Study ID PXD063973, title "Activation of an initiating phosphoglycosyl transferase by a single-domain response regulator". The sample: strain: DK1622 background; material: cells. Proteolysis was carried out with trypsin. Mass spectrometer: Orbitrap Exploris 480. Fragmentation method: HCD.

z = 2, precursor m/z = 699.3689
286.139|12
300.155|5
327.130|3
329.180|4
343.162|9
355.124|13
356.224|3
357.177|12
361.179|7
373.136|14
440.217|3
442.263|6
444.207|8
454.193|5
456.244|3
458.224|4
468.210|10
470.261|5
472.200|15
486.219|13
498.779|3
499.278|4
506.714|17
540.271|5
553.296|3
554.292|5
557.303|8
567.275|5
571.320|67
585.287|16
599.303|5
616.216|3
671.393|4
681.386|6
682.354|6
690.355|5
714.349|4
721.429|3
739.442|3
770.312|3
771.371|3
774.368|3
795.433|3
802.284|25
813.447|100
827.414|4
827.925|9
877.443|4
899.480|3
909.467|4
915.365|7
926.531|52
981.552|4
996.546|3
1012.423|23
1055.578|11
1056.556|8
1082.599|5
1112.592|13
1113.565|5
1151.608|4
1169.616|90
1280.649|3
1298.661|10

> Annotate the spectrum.
361.179 [y3 +GER], 571.320 [y5 +PL], 813.447 [y7 +IE], 926.531 [y8 +I], 1055.578 [y9 +E], 1112.592 [y10 +G], 1169.616 [y11 +G], 1298.661 [y12 +E], 286.139 [b3 +VEG], 343.162 [b4 +G], 472.200 [b5 +E], 585.287 [b6 +I], 827.414 [b8 +IE], 554.292 [y5-NH3], 682.354 [y6-H2O], 795.433 [y7-H2O], 1151.608 [y11-H2O], 1280.649 [y12-H2O], 454.193 [b5-H2O], 567.275 [b6-H2O], 444.207 [a5], 690.355 [precursor-H2O^2], 300.155 [int GEI], 357.177 [int GGEI], 373.136 [int EGGE]

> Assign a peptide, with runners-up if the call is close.
VEGGEIIEPLGER
ID confidence: 99%
Other candidates: none

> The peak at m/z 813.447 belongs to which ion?
m/z 813.447: y7, the last 7 residues (IEPLGER), charge 1+.

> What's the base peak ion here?
The peak at m/z 813.447 belongs to y7, i.e. the last 7 residues (IEPLGER), charge 1+.